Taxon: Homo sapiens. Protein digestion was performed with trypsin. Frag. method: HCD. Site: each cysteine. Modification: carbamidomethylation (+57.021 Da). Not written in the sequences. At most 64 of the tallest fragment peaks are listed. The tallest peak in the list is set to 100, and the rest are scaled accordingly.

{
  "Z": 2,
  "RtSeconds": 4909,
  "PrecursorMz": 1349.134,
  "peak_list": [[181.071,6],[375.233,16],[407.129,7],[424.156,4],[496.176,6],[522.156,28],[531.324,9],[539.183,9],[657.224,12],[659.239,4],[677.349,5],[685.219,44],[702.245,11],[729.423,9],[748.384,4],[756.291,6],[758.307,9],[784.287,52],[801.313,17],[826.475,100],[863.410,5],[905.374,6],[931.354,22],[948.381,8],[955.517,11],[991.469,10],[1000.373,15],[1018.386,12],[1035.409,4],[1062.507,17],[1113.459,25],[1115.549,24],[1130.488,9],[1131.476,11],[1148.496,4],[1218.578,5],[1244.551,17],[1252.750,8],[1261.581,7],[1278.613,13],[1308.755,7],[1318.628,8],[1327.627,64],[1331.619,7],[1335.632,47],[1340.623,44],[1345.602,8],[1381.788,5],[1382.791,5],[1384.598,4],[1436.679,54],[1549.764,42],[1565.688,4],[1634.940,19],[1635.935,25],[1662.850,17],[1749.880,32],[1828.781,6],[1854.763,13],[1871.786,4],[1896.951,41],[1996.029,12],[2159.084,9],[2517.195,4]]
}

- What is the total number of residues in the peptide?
  24 residues in total.

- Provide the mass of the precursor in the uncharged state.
  2696.253 Da [(m/z − 1.00728) × 2].

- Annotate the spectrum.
  y3 at 375.233, y5 at 531.324, y7 at 729.423, y8 at 826.475, y9 at 955.517, y10 at 1115.549, y11 at 1278.613, y12 at 1335.632, y13 at 1436.679, y14 at 1549.764, y15 at 1662.850, y16 at 1749.880, y17 at 1896.951, y18 at 1996.029, y19 at 2159.084, y23 at 2517.195, b1 at 181.071, b4 at 424.156, b5 at 539.183, b6 at 702.245, b7 at 801.313, b8 at 948.381, b9 at 1035.409, b10 at 1148.496, b11 at 1261.581, b16 at 1871.786, b10-H2O at 1130.488, prec-NH3(2+) at 1340.623

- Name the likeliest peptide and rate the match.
  (carb)-HGGEDYVFSLLTGYCEPPTGVSLR
Estimated probability: 99%

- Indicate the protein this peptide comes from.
  Cytochrome c1, heme protein, mitochondrial (CYC1, P08574), residues 205 to 228.

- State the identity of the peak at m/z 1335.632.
  At m/z 1335.632 the ion is y12, which denotes the last 12 residues (GYCEPPTGVSLR), charge 1+.

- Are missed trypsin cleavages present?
  No site was missed.